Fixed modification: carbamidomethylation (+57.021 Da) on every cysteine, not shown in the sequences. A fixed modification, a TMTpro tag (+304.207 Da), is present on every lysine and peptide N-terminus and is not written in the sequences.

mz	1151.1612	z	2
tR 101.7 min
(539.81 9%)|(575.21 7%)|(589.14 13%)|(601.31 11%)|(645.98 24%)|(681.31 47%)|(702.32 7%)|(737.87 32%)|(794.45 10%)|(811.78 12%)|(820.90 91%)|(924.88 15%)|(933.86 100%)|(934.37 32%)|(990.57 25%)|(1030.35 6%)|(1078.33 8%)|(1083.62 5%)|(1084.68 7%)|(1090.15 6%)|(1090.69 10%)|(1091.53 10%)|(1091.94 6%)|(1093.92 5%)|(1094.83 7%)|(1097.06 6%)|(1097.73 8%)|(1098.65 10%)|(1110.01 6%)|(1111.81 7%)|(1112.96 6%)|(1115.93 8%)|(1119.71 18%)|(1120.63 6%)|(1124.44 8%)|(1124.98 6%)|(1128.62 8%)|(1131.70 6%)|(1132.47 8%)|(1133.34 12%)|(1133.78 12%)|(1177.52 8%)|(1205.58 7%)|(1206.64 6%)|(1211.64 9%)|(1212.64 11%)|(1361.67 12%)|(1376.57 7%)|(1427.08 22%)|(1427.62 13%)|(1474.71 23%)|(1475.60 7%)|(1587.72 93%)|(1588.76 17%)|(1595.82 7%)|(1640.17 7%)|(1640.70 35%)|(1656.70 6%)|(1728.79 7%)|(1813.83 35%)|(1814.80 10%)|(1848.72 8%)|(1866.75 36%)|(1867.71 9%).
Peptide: FAAIGQGFDGGLDALLK (0.55) / SRGPVPGRGDVHTRPRPR (0.10)
Neutral mass: 2300.308 Da
Peak assignments (best match): 1090.69 is y8, 1205.58 is y9, 1206.64 is y9 M+1, 1211.64 is b9

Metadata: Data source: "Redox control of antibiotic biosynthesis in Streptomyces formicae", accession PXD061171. Sample source (organism): Streptomyces formicae. Conditions of this sample: material: whole-cell biomass; medium: SFM agar; time: 5 days growth. The protease used was trypsin. Spectra were acquired by CID fragmentation; the instrument was Orbitrap Eclipse. Fragments were measured at unit resolution, so match them within 0.5 m/z.